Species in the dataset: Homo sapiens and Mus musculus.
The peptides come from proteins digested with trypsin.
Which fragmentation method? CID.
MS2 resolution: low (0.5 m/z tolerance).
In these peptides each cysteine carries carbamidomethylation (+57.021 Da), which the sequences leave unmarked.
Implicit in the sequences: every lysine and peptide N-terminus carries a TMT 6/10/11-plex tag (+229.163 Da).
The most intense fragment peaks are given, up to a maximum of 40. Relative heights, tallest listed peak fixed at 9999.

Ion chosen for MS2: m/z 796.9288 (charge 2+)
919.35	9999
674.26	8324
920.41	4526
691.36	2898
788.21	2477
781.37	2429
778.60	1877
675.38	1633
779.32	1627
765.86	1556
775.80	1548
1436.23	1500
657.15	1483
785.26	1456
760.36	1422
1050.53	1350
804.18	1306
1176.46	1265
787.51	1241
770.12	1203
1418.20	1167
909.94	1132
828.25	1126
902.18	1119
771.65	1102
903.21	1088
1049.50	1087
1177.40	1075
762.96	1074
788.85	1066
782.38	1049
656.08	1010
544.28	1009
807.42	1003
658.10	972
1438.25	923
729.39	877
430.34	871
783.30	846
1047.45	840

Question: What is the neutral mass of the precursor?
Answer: Take the m/z, subtract 1.00728, multiply what remains by 2, and you get 1591.843 Da.

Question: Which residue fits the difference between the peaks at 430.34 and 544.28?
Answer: Measured gap 113.94 versus residue mass 114.04: a match to asparagine (N).

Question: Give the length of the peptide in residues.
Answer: It contains 11 residues.

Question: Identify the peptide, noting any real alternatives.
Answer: SLNFLDQELER (99%)

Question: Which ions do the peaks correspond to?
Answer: {"430.34": "b2", "544.28": "b3", "657.15": "y5-NH3", "674.26": "y5", "675.38": "y5 M+1", "691.36": "b4", "804.18": "b5", "902.18": "y7", "919.35": "b6", "920.41": "b6 M+1", "1047.45": "b7", "1049.50": "y8", "1176.46": "b8", "1177.40": "b8 M+1"}

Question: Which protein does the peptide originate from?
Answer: Adenylate cyclase type 9 (ADCY9, O60503, Homo sapiens), residues 751 to 761 (not unique: other genes encoding it, 1).

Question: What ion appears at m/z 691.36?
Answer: m/z: 691.36 | Ion: b4 | Description: the first 4 residues (SLNF), charge 1+

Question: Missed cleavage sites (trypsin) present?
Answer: Missed cleavages: none.